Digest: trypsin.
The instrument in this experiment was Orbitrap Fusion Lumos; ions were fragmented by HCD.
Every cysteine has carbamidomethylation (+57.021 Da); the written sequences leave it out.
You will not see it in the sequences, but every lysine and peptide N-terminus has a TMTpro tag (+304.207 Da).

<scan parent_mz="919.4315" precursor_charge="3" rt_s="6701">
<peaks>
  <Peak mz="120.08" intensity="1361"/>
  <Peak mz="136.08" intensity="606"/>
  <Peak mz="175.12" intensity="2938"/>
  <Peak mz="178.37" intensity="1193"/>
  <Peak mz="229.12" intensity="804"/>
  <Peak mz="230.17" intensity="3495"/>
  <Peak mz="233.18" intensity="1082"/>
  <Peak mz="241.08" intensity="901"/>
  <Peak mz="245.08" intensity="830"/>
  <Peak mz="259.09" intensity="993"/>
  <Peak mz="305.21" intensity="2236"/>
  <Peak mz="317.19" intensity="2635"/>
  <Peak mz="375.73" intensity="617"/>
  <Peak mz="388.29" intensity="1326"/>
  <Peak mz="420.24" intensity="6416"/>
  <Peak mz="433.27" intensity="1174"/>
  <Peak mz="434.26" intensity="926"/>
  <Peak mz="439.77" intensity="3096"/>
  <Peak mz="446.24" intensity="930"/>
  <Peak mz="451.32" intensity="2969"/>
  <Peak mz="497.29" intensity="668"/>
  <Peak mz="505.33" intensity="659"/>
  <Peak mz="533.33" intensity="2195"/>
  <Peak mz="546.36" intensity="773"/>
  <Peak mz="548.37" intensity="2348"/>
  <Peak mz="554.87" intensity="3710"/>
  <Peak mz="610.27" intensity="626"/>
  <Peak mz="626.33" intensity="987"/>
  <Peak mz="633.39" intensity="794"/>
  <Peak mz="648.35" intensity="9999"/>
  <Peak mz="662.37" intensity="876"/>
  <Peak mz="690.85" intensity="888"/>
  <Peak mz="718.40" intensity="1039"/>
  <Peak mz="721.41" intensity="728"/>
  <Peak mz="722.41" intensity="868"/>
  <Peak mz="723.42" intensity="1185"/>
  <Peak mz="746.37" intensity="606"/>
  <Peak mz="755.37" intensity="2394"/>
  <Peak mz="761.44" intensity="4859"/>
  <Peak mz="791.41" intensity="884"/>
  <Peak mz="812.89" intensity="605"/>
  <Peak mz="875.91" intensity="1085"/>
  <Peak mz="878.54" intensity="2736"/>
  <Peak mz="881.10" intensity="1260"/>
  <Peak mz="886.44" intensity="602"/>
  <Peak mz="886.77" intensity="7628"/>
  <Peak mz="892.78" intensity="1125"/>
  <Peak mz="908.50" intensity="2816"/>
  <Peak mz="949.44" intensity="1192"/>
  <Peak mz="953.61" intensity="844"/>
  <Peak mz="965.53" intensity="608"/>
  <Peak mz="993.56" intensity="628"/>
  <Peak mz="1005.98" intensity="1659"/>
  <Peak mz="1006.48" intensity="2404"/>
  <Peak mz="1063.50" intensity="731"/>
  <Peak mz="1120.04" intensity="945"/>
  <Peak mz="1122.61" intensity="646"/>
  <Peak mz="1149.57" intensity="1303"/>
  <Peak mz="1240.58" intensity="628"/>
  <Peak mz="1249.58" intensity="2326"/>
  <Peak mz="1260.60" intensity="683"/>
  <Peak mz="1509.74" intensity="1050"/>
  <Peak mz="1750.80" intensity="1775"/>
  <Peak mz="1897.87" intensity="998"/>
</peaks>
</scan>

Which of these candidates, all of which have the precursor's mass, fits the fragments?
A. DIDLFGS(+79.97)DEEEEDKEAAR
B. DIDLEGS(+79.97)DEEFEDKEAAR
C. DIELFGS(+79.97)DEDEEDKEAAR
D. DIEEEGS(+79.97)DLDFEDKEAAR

Final answer: A, DIDLFGS(+79.97)DEEEEDKEAAR. b and y ion matches: 19 for A, 12 for B, 12 for C and 12 for D.

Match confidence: high
Assignments: imm. F (120.08), y1 (175.12), internal-ID (229.12), internal-EE-H2O (241.08), internal-DE (245.08), internal-EE (259.09), cleaved tag (305.21), y3 (317.19), b1 (420.24), y5^2 (439.77), y4 (446.24), y6^2 (497.29), a2 (505.33), b2 (533.33), y8^2 (626.33), internal-KEA (633.39), b3 (648.35), y9^2 (690.85), y10-H2O^2 (746.37), y10^2 (755.37), b4 (761.44), y11^2 (812.89), y13-H3PO4^2 (875.91), y5 (878.54), precursor-H3PO4^3 (886.77), b5 (908.50), y14-H3PO4^2 (949.44), b6 (965.53), y6 (993.56), y15-H3PO4^2 (1005.98), y15-H3PO4^2 13C (1006.48), y16-H3PO4^2 (1063.50), y17-H3PO4^2 (1120.04), y7 (1122.61), b8-H3PO4 (1149.57), y10 (1509.74), y13-H3PO4 (1750.80), y14-H3PO4 (1897.87)